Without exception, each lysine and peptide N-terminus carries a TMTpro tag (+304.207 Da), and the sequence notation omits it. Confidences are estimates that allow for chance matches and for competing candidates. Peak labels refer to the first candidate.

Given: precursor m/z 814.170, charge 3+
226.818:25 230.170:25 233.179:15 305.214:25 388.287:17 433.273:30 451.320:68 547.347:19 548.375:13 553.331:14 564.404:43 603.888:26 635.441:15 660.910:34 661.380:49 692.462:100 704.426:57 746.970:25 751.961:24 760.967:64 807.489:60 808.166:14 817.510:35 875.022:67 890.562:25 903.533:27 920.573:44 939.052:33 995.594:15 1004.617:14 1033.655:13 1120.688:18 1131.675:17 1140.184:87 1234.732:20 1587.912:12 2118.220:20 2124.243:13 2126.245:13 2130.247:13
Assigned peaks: y1 +K 451.320; y2 +L 564.404; y3 +A 635.441; y4 +G 692.462; y5 +D 807.489; y6 +L 920.573; y7 +L 1033.655; y8 +S 1120.688; y9 +N 1234.732; y11(2+) +KL 890.562; y13(2+) +LD 1004.617; b1 +Q 433.273; b3 +LD 661.380; b4(2+) +K 547.347; b5(2+) +L 603.888; b6(2+) +N 660.910; b7(2+) +S 704.426; b8(2+) +L 760.967; b9(2+) +L 817.510; b10(2+) +D 875.022; b11(2+) +G 903.533; b12(2+) +A 939.052; b13(2+) +L 995.594; b8-H2O(2+) 751.961; prec-H2O(3+) 808.166; cleaved tag 305.214
Sequences that fit: {"QLDKLNSLLDGALK": "99%"}
Modifications: only the fixed ones
Chemical formula: C91[13C]21H193N21[15N]6O31
Theoretical neutral mass: 2439.4882 Da
Cleavages seen: 12 of 13
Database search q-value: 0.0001

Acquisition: Proteolysis: trypsin. The peptides were measured on Orbitrap Fusion Lumos.